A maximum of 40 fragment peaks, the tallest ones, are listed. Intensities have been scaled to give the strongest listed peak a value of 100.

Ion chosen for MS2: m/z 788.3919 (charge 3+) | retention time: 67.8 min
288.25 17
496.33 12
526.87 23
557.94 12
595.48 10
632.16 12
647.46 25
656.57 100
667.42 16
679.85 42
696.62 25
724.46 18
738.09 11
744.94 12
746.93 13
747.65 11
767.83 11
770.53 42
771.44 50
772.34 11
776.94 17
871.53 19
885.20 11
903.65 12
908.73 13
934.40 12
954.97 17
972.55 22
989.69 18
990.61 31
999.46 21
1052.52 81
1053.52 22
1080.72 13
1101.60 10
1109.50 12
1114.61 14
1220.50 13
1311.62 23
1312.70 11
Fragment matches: {"y4+": 496.33, "y5+ +V": 595.48, "y6+ +E": 724.46, "y7+ +F": 871.53, "y8+ +T": 972.55, "y9+ +E": 1101.60, "y11+ +PL": 1311.62, "y11++": 656.57, "y17++": 954.97, "b10+": 1052.52, "b10++": 526.87, "b12++ +PL": 632.16, "b13++ +E": 696.62, "b14++ +T": 746.93, "b16++ +FE": 885.20, "b17++ +V": 934.40, "b18++ +E": 999.46, "b19++ +Y": 1080.72, "b20++ +G": 1109.50, "y11-H2O++": 647.46, "b14-H2O++": 738.09, "b10+ isotope": 1053.52, "y11+ isotope": 1312.70}
First choice: LNNIFAHNGAPLETFEVEYGK
Confidence: 0.99
Theoretical neutral mass: 2362.1594 Da
Precursor mass error: -2.3 ppm
Backbone bonds with an ion: 11 of 20
Residues whose order the peaks leave open: L1-I4, F5-A10, P11-L12

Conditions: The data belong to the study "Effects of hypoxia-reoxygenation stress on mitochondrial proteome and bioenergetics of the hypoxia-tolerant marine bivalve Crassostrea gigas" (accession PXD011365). Organism: Magallana gigas. Sample details: material: gill mitochondria. Peptides were produced with trypsin as the protease. The peptide ions were fragmented by CID. Fragment masses are of low resolution, good to about 0.5 m/z.